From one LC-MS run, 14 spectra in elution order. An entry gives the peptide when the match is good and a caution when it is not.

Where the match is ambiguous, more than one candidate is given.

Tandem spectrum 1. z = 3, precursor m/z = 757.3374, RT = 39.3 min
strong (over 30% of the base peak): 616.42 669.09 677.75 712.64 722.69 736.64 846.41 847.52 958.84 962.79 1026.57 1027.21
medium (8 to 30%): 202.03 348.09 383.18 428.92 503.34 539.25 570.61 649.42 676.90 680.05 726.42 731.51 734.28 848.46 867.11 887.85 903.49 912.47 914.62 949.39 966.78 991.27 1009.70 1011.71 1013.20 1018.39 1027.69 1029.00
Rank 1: AM(+15.99)EVDEKPTEDYN(+0.98)DIGGLEK (high)
Modifications: oxidation on M2 and deamidation on N13
Mass error: -1.8 ppm
Fragment annotation: [(503.34, "y5"), (616.42, "y6 +I"), (731.51, "y7 +D"), (846.41, "y8 +N(+0.98)"), (1009.70, "y9 +Y"), (677.75, "y12^2 +TED"), (726.42, "y13^2 +P"), (570.61, "y15^3 +EK"), (912.47, "y16^2 +D"), (1026.57, "y18^2 +EV"), (348.09, "b3 +AM(+15.99)E"), (712.64, "b12^2"), (847.52, "y8 iso1")]

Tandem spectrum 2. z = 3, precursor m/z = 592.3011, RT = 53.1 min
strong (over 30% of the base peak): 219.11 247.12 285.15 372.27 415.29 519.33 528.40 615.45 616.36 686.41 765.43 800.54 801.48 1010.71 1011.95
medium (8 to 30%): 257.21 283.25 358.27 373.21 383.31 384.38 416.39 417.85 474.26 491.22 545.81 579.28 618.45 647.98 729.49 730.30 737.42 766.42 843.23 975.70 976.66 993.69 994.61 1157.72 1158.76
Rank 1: FVYAHFPINASIGGD(-18.01)GK (fairly high)
Modifications: dehydration on D15
Mass error: -1.3 ppm
Fragment annotation: [(358.27, "y4"), (415.29, "y5 +G"), (528.40, "y6 +I"), (615.45, "y7 +S"), (686.41, "y8 +A"), (800.54, "y9 +N"), (1010.71, "y11 +PI"), (1157.72, "y12 +F"), (579.28, "y12^2"), (647.98, "y13^2 +H"), (247.12, "b2 +FV"), (618.45, "b5 +YAH"), (383.31, "b6^2 +F"), (975.70, "b8 +PI"), (283.25, "y3-18"), (416.39, "y5 iso1"), (976.66, "b8 iso1"), (1158.76, "y12 iso1")]

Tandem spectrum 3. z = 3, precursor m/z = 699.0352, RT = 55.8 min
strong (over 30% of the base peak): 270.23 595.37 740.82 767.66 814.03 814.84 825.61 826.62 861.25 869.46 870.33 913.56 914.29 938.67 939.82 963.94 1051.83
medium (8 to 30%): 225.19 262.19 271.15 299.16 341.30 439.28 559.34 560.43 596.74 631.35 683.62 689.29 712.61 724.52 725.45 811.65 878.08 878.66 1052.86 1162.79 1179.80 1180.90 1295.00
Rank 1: AVVAQFNADQLLTERPHVS (high)
Modifications: none
Mass error: -1.0 ppm
Taxon: Arabidopsis thaliana
Termini: one end was not made by the enzyme
Fragment annotation: [(439.28, "y4"), (595.37, "y5 +R"), (724.52, "y6 +E"), (825.61, "y7 +T"), (938.67, "y8 +L"), (1051.83, "y9 +L"), (1179.80, "y10 +Q"), (1295.00, "y11 +D"), (683.62, "y12^2 +A"), (740.82, "y13^2 +N"), (814.03, "y14^2 +F"), (913.56, "y16^2 +AQ"), (270.23, "b3 +AVV"), (341.30, "b4 +A"), (631.35, "b17^3"), (1162.79, "y10-17"), (712.61, "b7-18"), (826.62, "y7 iso1"), (939.82, "y8 iso1"), (1052.86, "y9 iso1"), (1180.90, "y10 iso1")]

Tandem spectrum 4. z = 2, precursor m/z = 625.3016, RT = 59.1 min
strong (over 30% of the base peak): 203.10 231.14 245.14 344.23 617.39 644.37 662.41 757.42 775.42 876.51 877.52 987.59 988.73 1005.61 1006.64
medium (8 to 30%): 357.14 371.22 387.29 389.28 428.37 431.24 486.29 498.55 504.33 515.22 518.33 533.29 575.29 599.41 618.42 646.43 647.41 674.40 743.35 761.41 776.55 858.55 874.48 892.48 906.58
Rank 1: MVLSGEGSDEIL (high)
Modifications: none
Mass error: -1.7 ppm
Termini: one end was not made by the enzyme
Fragment annotation: [(245.14, "y2 +IL"), (906.58, "y9"), (231.14, "b2 +MV"), (344.23, "b3 +L"), (431.24, "b4 +S"), (617.39, "b6 +GE"), (674.40, "b7 +G"), (761.41, "b8 +S"), (876.51, "b9 +D"), (1005.61, "b10 +E"), (599.41, "b6-18"), (743.35, "b8-18"), (203.10, "a2"), (646.43, "a7"), (618.42, "b6 iso1"), (877.52, "b9 iso1"), (1006.64, "b10 iso1")]

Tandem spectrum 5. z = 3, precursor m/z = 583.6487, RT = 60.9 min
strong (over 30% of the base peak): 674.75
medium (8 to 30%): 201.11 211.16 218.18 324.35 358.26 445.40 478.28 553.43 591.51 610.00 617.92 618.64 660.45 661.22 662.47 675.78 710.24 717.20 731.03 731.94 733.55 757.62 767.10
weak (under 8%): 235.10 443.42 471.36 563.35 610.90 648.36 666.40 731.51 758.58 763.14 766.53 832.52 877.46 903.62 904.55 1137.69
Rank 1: IPLFSAAGLPHNEIAAQ (high)
Modifications: none
Mass error: -0.8 ppm
Termini: one end was not made by the enzyme
Fragment annotation: [(218.18, "y2 +AQ"), (211.16, "b2 +IP"), (324.35, "b3 +L"), (471.36, "b4 +F"), (610.00, "b12^2"), (674.75, "b13^2 +E"), (731.03, "b14^2 +I"), (766.53, "b15^2 +A"), (201.11, "y2-17"), (443.42, "a4"), (757.62, "b8 or b15-18^2")]

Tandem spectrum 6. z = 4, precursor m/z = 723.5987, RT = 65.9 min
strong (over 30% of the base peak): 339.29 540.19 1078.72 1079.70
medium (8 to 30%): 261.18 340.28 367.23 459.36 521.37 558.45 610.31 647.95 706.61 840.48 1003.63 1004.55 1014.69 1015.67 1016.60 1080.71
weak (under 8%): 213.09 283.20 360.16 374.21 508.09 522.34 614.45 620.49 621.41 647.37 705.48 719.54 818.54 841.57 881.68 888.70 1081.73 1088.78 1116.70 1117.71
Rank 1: RTENLPEYIFYDGPPFATGLPHYGH (fairly high)
Modifications: none
Mass error: -2.0 ppm
Termini: one end was not made by the enzyme
Fragment annotation: [(213.09, "y2 +GH"), (610.31, "y5 +PHY"), (881.68, "y8 +TGL"), (647.37, "y12^2"), (614.45, "b5"), (840.48, "b7 +PE"), (1003.63, "b8 +Y"), (1116.70, "b9 +I"), (705.48, "y6-18"), (841.57, "b7 iso1"), (1004.55, "b8 iso1"), (1117.71, "b9 iso1")]

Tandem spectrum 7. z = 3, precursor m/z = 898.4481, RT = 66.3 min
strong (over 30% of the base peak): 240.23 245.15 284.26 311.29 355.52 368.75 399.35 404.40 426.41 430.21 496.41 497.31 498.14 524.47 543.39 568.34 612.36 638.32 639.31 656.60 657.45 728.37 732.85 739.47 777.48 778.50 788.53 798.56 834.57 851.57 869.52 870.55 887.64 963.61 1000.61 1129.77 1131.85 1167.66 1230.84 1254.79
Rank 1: NVTDLIMNVGAGGGGGGAPVSAAAPAAAGGAAA (low)
Fragment annotation: [(798.56, "y11"), (869.52, "y12 +A"), (430.21, "b4"), (543.39, "b5 +L"), (1000.61, "b9"), (851.57, "y12-18"), (1167.66, "b12-18"), (656.60, "b6 or y9"), (870.55, "y12 iso1")]

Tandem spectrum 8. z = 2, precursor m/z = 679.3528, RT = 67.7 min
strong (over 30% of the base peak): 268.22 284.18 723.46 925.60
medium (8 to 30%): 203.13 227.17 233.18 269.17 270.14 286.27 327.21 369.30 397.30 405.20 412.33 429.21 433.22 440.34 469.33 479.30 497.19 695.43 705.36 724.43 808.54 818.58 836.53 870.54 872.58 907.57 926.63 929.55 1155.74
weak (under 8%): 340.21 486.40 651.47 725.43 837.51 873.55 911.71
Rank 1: ATLFPGDGIGPEIA (fairly high)
Modifications: none
Mass error: -1.1 ppm
Termini: one end was not made by the enzyme
Fragment annotation: [(203.13, "y2 +IA"), (429.21, "y4 +PE"), (486.40, "y5 +G"), (925.60, "y10"), (286.27, "b3 +ATL"), (433.22, "b4 +F"), (872.58, "b9"), (929.55, "b10 +G"), (1155.74, "b12 +PE"), (907.57, "y10-18"), (268.22, "b3-18"), (911.71, "b10-18"), (405.20, "a4"), (926.63, "y10 iso1")]

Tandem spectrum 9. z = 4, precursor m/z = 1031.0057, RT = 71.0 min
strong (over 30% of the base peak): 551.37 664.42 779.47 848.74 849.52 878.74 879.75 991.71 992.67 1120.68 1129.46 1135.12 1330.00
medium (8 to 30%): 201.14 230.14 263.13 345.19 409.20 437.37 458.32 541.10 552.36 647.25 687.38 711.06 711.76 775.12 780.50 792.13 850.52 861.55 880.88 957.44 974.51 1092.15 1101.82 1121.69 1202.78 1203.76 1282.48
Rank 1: LGEHNIDVLEGNEQFINAAKIITHPNFNGNTLDNDIM (fairly high)
Modifications: none
Mass error: -0.6 ppm
Taxon: Sus scrofa
Termini: one end was not made by the enzyme
Fragment annotation: [(263.13, "y2 +IM"), (437.37, "b4"), (551.37, "b5 +N"), (664.42, "b6 +I"), (779.47, "b7 +D"), (878.74, "b8 +V"), (991.71, "b9 +L"), (1120.68, "b10 +E"), (711.06, "b13^2 +GNE"), (775.12, "b14^2 +Q"), (848.74, "b15^2 +F"), (974.51, "y9-18"), (861.55, "b8-17"), (552.36, "b5 iso1"), (780.50, "b7 iso1"), (879.75, "b8 iso1"), (992.67, "b9 iso1"), (1121.69, "b10 iso1")]

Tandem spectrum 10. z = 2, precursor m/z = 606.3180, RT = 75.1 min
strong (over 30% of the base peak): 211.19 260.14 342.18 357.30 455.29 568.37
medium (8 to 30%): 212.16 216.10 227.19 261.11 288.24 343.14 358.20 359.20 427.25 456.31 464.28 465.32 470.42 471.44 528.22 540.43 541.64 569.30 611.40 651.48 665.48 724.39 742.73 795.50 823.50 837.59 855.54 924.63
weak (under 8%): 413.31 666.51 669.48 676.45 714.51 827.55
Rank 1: TWPEDILPLQ (high)
Modifications: none
Mass error: -1.6 ppm
Termini: one end was not made by the enzyme
Fragment annotation: [(470.42, "y4"), (924.63, "y8"), (288.24, "b2 +TW"), (855.54, "b7"), (611.40, "b5-18"), (724.39, "b6-18"), (837.59, "b7-18"), (714.51, "a6"), (260.14, "a2 or y2"), (357.30, "y3 or a3"), (471.44, "y4 iso1")]

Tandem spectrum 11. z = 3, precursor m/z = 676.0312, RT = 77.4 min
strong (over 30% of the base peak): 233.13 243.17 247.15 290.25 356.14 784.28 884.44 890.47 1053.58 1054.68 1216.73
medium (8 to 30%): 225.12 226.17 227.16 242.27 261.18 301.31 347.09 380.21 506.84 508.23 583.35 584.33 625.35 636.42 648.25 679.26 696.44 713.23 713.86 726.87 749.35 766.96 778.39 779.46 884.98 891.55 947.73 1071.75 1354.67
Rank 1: NQILNLTTDNANILLQID (medium)
Fragment annotation: [(247.15, "y2 +ID"), (243.17, "b2 +NQ"), (356.14, "b3 +I"), (583.35, "b5 +LN"), (696.44, "b6 +L"), (713.86, "b13^2"), (890.47, "b16^2 +LLQ"), (225.12, "b2-18"), (779.46, "b7-18")]

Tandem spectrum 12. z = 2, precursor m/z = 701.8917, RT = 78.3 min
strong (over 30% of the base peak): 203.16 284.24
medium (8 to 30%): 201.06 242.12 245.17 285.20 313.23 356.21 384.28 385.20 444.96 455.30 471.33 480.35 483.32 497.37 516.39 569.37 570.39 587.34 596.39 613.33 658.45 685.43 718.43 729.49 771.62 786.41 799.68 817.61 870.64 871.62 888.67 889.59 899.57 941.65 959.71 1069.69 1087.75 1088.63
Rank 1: STLTDSLVAAAGIIA (medium)
Fragment annotation: [(203.16, "y2 +IA"), (685.43, "y8"), (718.43, "b7"), (817.61, "b8 +V"), (888.67, "b9 +A"), (959.71, "b10 +A"), (1087.75, "b12 +AG"), (497.37, "y6-18"), (284.24, "b3-18"), (587.34, "b6-18"), (870.64, "b9-18"), (941.65, "b10-18"), (1069.69, "b12-18"), (1088.63, "b12 iso1")]

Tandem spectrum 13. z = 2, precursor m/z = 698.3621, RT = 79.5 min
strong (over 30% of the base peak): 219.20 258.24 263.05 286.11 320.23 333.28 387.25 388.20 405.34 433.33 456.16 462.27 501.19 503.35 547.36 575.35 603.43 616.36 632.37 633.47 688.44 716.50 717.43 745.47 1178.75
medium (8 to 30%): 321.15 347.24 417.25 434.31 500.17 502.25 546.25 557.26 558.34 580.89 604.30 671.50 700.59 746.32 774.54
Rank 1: FDGILGLGFQEIS (very low)
Fragment annotation: [(219.20, "y2 +IS"), (263.05, "b2 +FD"), (320.23, "b3 +G"), (433.33, "b4 +I"), (546.25, "b5 +L"), (603.43, "b6 +G"), (716.50, "b7 +L"), (405.34, "a4")]

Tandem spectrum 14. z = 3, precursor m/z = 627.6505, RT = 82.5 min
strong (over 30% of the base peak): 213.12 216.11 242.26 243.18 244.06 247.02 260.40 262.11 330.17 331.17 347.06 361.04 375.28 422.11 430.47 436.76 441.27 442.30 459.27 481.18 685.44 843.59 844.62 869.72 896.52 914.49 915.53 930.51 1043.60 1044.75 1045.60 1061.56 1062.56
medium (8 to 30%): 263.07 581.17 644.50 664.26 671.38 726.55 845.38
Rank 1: LVDTNGAGDAFVGGFLSQL (fairly high)
Modifications: none
Mass error: -1.0 ppm
Termini: one end was not made by the enzyme
Fragment annotation: [(260.40, "y2 +QL"), (347.06, "y3 +S"), (664.26, "y6 +GFL"), (213.12, "b2 +LV"), (671.38, "b7"), (843.59, "b9 +GD"), (422.11, "b9^2"), (914.49, "b10 +A"), (1061.56, "b11 +F"), (581.17, "b12^2 +V"), (242.26, "y2-18"), (844.62, "b9 iso1"), (915.53, "b10 iso1")]

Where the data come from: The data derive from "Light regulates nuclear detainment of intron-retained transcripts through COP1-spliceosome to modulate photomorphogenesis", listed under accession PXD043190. Sample source (organism): Arabidopsis thaliana. Recorded for this sample: genotype: DCS4 overexpression (Flag tag); treatment: immunoprecipitation bait DCS4 (Flag tag). The peptides come from proteins digested with trypsin. Fragmentation: HCD; instrument: Orbitrap Fusion. Expect fragment mass errors of up to 0.5 m/z.